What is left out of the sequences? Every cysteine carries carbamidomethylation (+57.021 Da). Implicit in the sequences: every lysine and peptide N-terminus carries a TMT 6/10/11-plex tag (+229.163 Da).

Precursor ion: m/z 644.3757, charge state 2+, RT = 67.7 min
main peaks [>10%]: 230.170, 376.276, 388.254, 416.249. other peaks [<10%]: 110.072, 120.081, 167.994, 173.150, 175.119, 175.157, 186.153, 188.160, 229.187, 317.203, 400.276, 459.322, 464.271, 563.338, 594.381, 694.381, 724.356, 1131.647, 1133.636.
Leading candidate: SFVMAFK, probability 98%
Molecular formula: C56[13C]8H100N10[15N]2O13S
Monoisotopic mass: 1286.7463 Da
Precursor mass error: -7.3 ppm
Matched intensity: 56%
Cleavages seen: 5 of 6
From protein: Protein disulfide-isomerase A4 (pdia4, Q1ECX9)
Protein's organism: Danio rerio
Measured neutral mass: 1286.737 Da
Peak assignments:
- 376.28: y1
- 594.38: y3
- 317.20: b1
- 464.27: b2
- 563.34: b3
- 694.38: b4
- 120.08: imm(F)
- 230.17: cleaved tag

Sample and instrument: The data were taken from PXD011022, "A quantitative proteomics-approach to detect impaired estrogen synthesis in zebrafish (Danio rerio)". Material from Danio rerio was analysed. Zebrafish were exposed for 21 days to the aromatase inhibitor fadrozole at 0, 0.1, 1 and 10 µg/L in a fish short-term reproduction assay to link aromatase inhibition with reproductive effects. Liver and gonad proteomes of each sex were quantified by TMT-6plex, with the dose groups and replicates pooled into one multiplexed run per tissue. Recorded for this sample: material: testis; time: 21 days exposure. Proteolysis was carried out with trypsin. These spectra were measured on Q Exactive.